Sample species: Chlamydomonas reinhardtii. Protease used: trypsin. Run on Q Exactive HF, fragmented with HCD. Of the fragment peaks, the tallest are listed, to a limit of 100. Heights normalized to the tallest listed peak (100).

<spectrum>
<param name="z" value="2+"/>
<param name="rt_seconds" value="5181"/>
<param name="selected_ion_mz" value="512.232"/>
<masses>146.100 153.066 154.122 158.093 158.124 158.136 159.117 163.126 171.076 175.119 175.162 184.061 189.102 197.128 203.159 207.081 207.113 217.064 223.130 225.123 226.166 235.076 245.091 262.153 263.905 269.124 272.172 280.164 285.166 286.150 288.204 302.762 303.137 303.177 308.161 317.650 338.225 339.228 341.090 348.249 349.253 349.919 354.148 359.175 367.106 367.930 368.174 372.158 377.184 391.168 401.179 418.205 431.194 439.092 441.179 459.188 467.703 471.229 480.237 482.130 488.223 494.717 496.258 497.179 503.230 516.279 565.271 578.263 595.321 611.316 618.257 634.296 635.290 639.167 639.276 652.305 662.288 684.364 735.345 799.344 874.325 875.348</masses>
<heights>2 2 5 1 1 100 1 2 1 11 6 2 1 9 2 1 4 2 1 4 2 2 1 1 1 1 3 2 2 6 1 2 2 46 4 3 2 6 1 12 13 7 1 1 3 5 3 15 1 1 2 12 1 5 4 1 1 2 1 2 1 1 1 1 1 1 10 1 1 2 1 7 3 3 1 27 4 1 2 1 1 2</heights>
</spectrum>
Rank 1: [Gln->pyro-Glu]-QLM[Oxidation]SFDQR
Probability: 99%
Modifications: cyclisation to pyroglutamate on the N-terminus and oxidation on M3 | Molecular formula: C43H66N12O15S | Share of listed intensity explained: 44% | Backbone bonds with an ion: 6 of 7 | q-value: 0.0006 | Source protein: Uncharacterized protein (CHLRE_12g554350v5, A0A2K3D5W8) | Location: 221-228 | Species: Chlamydomonas reinhardtii | Residues whose order the peaks leave open: Q1-L2
Fragment annotation: {"y1-NH3+": 158.093, "y1+": 175.119, "a2+": 197.128, "M[Oxidation]S-CO internal": 207.081, "b2-H2O+": 207.113, "M[Oxidation]S-H2O internal": 217.064, "b2+": 225.123, "M[Oxidation]S internal": 235.076, "y2-H2O+": 285.166, "y2-NH3+": 286.150, "y2+": 303.177, "b3-CH4SO+": 308.161, "y5-H2O++": 317.650, "b3-H2O+": 354.148, "b3+": 372.158, "y6-H2O++": 391.168, "y3-NH3+": 401.179, "y3+": 418.205, "a4+": 431.194, "b4-H2O+": 441.179, "b4+": 459.188, "prec-H2O++": 503.230, "y4+": 565.271, "y5-H2O+": 634.296, "y5+": 652.305, "y6-CH4SO+": 735.345, "y6+": 799.344}